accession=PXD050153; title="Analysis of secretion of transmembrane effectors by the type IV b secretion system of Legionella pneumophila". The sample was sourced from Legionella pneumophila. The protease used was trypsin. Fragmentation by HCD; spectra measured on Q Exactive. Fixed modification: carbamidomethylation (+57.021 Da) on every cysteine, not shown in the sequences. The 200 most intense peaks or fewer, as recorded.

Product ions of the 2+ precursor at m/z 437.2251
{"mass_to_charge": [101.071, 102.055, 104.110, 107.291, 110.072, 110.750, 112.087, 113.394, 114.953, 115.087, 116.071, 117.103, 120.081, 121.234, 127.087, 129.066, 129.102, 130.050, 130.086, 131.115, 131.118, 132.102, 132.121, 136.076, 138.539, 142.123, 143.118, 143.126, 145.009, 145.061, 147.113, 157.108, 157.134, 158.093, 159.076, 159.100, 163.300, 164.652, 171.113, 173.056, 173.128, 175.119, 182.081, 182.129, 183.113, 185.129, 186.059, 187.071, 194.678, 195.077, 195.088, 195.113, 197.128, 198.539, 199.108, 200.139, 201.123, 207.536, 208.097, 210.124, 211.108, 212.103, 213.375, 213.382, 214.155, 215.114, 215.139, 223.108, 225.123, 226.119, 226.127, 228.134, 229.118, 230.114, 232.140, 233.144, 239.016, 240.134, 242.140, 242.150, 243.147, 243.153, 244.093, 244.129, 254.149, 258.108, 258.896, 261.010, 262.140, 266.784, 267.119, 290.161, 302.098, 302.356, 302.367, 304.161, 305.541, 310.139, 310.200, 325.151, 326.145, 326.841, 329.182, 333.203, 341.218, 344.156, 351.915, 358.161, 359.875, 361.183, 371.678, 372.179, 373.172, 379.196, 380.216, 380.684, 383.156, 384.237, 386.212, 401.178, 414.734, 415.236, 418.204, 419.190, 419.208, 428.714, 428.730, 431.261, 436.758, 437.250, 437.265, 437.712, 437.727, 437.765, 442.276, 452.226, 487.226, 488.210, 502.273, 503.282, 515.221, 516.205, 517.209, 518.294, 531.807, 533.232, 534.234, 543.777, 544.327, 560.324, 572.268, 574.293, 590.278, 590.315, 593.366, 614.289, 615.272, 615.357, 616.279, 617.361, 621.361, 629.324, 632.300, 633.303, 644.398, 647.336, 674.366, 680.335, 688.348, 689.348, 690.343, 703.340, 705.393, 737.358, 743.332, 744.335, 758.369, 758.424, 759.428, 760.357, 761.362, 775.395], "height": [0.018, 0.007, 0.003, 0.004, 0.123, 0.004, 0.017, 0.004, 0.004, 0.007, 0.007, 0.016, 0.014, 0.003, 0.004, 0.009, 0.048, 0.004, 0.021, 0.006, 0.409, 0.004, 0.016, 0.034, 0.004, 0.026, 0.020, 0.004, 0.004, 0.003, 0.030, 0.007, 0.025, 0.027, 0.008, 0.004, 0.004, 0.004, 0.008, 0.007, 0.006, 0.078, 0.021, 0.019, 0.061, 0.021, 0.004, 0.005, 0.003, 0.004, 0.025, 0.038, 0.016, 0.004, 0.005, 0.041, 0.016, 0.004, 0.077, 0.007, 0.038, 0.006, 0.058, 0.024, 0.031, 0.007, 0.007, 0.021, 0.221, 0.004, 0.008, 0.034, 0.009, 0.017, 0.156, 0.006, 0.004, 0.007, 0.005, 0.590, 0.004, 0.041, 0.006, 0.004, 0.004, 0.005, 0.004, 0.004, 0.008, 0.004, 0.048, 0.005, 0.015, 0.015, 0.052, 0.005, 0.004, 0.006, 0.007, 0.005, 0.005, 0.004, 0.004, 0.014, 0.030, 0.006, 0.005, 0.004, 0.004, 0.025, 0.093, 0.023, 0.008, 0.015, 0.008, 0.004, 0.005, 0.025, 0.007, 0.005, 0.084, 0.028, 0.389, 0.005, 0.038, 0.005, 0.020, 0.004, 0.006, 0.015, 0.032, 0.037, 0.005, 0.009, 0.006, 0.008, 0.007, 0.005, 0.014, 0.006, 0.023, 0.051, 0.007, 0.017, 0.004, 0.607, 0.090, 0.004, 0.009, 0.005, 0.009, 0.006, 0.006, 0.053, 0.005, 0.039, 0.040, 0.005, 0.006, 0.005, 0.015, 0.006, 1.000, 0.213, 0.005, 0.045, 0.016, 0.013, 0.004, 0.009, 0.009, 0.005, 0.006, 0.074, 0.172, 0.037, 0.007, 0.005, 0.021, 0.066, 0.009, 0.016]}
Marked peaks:
- 175.119: y1 +R
- 232.140: y2 +G
- 361.183: y3 +E
- 418.204: y4 +G
- 533.232: y5 +N[+0.9840]
- 267.119: y5++
- 632.300: y6 +V
- 760.357: y7 +Q
- 380.684: y7++
- 242.150: b2 +LQ
- 341.218: b3 +V
- 157.108: y1-H2O
- 158.093: y1-NH3
- 215.114: y2-NH3
- 344.156: y3-NH3
- 401.178: y4-NH3
- 515.221: y5-H2O
- 516.205: y5-NH3
- 614.289: y6-H2O
- 615.272: y6-NH3
- 743.332: y7-NH3
- 371.678: y7-H2O++
- 225.123: b2-NH3
- 214.155: a2
- 428.714: precursor-NH3++
- 145.061: int(N[+0.9840]G-CO)
- 159.076: int(GE-CO)
- 173.056: int(N[+0.9840]G)
- 187.071: int(GE)
- 200.139: int(QV-CO)
- 228.134: int(QV)
- 244.093: int(GEG)
- 302.098: int(N[+0.9840]GE)
- 101.071: imm. Q
- 102.055: imm. E
- 112.087: imm. R-NH3
- 226.127: b2-NH3 M+1
- 233.144: y2 M+1
- 243.153: b2 M+1
- 372.179: y7-H2O++ M+1
- 419.208: y4 M+1
- 517.209: y5-NH3 M+1
- 534.234: y5 M+1
- 616.279: y6-NH3 M+1
- 633.303: y6 M+1
- 744.335: y7-NH3 M+1
- 761.362: y7 M+1
Best hit: LQVN[+0.9840]GEGR 99%
Calculated mass: 872.4352 Da | Cleavages seen: 7 of 7 | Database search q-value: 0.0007 | Neutral mass: 872.436 Da | Residues whose order the peaks leave open: none